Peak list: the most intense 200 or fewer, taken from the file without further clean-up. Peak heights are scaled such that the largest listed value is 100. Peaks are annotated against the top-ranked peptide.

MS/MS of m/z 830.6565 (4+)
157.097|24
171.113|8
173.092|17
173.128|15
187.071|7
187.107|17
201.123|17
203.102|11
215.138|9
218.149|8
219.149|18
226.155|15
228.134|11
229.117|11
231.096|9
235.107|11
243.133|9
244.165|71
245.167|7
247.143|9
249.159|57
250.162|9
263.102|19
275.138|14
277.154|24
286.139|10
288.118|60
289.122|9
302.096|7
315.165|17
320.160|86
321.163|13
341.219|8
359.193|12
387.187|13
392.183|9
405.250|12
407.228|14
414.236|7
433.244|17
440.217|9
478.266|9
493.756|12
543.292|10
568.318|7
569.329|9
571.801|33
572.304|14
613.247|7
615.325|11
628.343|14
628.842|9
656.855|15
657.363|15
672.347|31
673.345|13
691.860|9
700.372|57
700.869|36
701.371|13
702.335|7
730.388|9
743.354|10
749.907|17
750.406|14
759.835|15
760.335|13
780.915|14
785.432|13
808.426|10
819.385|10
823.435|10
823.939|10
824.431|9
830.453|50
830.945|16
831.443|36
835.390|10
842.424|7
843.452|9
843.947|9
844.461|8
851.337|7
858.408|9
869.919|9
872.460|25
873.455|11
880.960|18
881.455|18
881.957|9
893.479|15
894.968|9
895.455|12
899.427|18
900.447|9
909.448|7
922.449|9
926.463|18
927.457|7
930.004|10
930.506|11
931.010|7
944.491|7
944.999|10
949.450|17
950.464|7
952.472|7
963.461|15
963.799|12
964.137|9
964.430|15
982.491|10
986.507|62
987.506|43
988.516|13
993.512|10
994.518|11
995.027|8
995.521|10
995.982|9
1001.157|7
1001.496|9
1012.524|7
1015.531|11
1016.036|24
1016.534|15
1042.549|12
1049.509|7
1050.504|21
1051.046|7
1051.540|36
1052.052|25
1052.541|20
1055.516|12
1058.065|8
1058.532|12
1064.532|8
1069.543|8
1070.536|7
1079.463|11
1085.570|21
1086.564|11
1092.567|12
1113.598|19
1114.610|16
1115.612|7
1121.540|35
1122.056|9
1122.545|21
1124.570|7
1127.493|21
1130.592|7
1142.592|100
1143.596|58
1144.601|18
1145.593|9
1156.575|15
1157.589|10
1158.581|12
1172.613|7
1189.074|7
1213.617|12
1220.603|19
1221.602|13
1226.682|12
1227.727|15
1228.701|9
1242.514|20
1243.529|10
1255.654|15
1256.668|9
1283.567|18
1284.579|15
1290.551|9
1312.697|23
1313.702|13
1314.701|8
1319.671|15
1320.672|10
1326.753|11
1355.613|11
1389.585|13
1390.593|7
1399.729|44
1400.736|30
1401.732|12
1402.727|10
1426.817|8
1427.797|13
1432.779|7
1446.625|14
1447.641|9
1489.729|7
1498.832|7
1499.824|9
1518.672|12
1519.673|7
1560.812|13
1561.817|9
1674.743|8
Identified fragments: 157.097 (b_2) | 171.113 (int(GI)) | 173.128 (int(SL-CO)) | 187.071 (int(EG)) | 187.107 (int(VS)) | 201.123 (int(SL)) | 219.149 (int(FV-CO)) | 226.155 (y_2-H2O) | 228.134 (int(GIG)) | 229.117 (int(LD)) | 235.107 (int(AY)) | 244.165 (y_2) | 245.167 (y_2 13C) | 247.143 (int(FV)) | 249.159 (int(YL-CO)) | 250.162 (int(YL-CO) 13C) | 263.102 (int(DF)) | 277.154 (int(YL)) | 315.165 (int(EGK)) | 320.160 (b_3) | 321.163 (b_3 13C) | 392.183 (int(LYD)) | 405.250 (a_4) | 407.228 (y_3) | 414.236 (int(VNSL)) | 433.244 (b_4) | 440.217 (int(YLY)) | 478.266 (y_4) | 493.756 (y_9^2) | 543.292 (y_10^2) | 571.801 (y_11^2) | 572.304 (y_11^2 13C) | 615.325 (y_5) | 628.343 (y_12^2) | 628.842 (y_12^2 13C) | 656.855 (y_13^2) | 672.347 (y_6) | 673.345 (y_6 13C) | 691.860 (y_14-NH3^2) | 700.372 (y_14^2) | 700.869 (y_14^2 13C) | 701.371 (y_14^2 13C2) | 749.907 (y_15^2) | 750.406 (y_15^2 13C) | 785.432 (y_7) | 823.435 (y_16^2) | 823.939 (y_16^2 13C) | 872.460 (y_8) | 880.960 (y_17^2) | 881.455 (y_17^2 13C) | 881.957 (y_17^2 13C2) | 986.507 (y_9) | 987.506 (y_9 13C) | 988.516 (y_9 13C2) | 1085.570 (y_10) | 1086.564 (y_10 13C) | 1124.570 (y_11-H2O) | 1142.592 (y_11) | 1143.596 (y_11 13C) | 1144.601 (y_11 13C2) | 1283.567 (b_11) | 1284.579 (b_11 13C) | 1312.697 (y_13) | 1313.702 (y_13 13C) | 1314.701 (y_13 13C2) | 1399.729 (y_14) | 1400.736 (y_14 13C) | 1401.732 (y_14 13C2) | 1402.727 (y_14 13C3) | 1446.625 (b_12) | 1447.641 (b_12 13C) | 1674.743 (b_14)
Hits: {"GVYLYDEEGKEYLDFVSGIGVNSLGHAYPK": "high, 99%"}
PTMs: none
Chemical formula: C153H223N35O48
Precursor error: -3.5 ppm
Bond coverage: 21 of 29
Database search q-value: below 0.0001
Protein match: Acetylornithine aminotransferase (argD, O66442)
Location: 20-49
Organism: Aquifex aeolicus
Measured neutral mass: 3318.597 Da
Stretches of unproven order: G1-V2, Y5-E11, P29-K30

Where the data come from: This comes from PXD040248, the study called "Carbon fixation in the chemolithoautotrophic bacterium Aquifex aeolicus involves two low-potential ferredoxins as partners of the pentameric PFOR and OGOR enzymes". The sample was taken from Aquifex aeolicus. The sample: strain: VF5; material: cells; medium: SME mineral medium with thiosulfate under H2/CO2; time: late exponential phase; extract: total protein extract (5% SDS), S-Trap digestion. Protease: trypsin. The peptide ions were fragmented by HCD; the mass spectrometer was Q Exactive.